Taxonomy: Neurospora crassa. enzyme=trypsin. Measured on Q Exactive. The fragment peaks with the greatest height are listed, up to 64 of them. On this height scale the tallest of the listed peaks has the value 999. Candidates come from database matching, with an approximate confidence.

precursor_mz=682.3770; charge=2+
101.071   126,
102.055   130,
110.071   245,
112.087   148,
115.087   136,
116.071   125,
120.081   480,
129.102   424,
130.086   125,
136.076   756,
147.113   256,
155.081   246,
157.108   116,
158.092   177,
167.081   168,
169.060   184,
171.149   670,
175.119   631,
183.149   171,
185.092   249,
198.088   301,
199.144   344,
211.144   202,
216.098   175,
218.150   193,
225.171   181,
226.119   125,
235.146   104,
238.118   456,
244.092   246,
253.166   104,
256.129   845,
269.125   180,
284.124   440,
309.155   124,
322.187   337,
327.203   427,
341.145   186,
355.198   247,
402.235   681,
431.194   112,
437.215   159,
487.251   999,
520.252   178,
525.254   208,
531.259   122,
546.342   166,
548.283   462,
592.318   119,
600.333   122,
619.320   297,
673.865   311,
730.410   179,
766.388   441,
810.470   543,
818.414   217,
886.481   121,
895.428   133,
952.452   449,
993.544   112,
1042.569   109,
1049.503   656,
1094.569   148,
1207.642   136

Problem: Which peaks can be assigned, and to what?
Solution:
136.076 immonium Y
175.119 y1
120.081 immonium F
322.187 y2
673.865 p-17(2+)
818.414 y7
341.145 PEN internal
158.092 y1-17
546.342 b4
112.087 immonium R-17
1094.569 y9
1207.642 y10
102.055 immonium E
886.481 b7
592.318 y5
157.108 y1-18
1042.569 b9
253.166 b2-17

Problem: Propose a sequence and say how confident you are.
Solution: RLLYPENVGFR
Assignment confidence: firm

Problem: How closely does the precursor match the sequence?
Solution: m/z calculated: 682.3777. Resulting error: -1.0 ppm.

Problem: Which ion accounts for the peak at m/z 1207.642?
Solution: m/z 1207.642 is y10: the last 10 residues (LLYPENVGFR), charge 1+.

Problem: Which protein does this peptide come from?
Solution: Presequence protease, mitochondrial (NCU11027, V5IP54), residues 172 to 182.